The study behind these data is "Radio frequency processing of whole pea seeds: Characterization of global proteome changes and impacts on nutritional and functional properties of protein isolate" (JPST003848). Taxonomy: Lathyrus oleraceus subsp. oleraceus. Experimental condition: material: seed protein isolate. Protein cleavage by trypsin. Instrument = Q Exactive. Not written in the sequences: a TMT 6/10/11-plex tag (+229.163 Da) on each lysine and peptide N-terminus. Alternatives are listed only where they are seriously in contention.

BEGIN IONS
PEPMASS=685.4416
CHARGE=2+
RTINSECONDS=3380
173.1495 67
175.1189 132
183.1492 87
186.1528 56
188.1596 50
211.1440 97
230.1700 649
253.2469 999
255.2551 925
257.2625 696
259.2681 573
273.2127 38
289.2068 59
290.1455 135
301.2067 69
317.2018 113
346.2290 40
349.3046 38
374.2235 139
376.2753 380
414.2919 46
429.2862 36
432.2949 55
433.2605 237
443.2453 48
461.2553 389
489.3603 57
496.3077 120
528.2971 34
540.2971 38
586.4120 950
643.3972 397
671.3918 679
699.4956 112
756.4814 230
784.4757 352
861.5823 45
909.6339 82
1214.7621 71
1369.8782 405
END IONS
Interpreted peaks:
376.28 → y1
489.36 → y2
586.41 → y3
699.50 → y4
909.63 → y6
317.20 → b1
374.22 → b2
461.26 → b3
671.39 → b5
784.48 → b6
443.25 → b3-H2O
540.30 → b4-H2O
289.21 → a1
346.23 → a2
433.26 → a3
643.40 → a5
756.48 → a6
1369.88 → prec
230.17 → tag ion
Sequence: SGSPLIPLK (prob. 99%)
PTMs: only the fixed ones
Formula: C58[13C]8H114N12[15N]2O16
Precursor mass error: -4.4 ppm
Matched intensity: 55%
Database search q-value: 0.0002
From protein: UspA domain-containing protein (KIW84_076603, A0A9D5A1D2)
Organism: Pisum sativum
Observed mass: 1368.869 Da